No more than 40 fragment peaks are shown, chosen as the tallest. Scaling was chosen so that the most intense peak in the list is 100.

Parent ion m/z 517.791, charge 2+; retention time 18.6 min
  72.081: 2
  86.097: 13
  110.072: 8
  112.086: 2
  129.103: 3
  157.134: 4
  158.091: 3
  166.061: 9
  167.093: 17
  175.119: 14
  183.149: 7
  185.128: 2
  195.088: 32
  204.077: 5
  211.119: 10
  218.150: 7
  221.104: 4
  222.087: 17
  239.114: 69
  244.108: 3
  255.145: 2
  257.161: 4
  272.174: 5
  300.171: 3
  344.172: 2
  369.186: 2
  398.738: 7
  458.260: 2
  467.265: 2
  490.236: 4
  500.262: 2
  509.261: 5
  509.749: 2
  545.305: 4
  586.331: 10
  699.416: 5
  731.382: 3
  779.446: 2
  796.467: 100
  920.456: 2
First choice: THPISINPR
Estimated confidence: 99%
Runners-up: none
Molecular formula: C45H75N15O13 | Monoisotopic mass: 1033.5669 Da | Share of listed intensity explained: 65% | Backbone bonds with an ion: 6 of 8 | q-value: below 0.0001 | Species: Frankia alni | Measured neutral mass: 1033.567 Da | Residues whose order the peaks leave open: S5-N7
Annotation: 796.467: y7 | 239.114: b2 | 175.119: y1 | 86.097: immonium L/I | 211.119: a2 | 586.331: y5 | 110.072: immonium H | 398.738: y7(2+) | 699.416: y6 | 272.174: y2 | 221.104: b2-18 | 158.091: y1-17 | 255.145: y2-17 | 779.446: y7-17 | 369.186: y3-17 | 458.260: y8-18(2+) | 112.086: immonium R-17 | 467.265: y8(2+)

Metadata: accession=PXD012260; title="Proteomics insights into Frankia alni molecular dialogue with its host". The biological material was derived from Frankia alni ACN14a. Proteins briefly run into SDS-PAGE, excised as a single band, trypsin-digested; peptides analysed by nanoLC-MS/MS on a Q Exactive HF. The sample: strain: ACN14a. The proteins were cleaved with trypsin.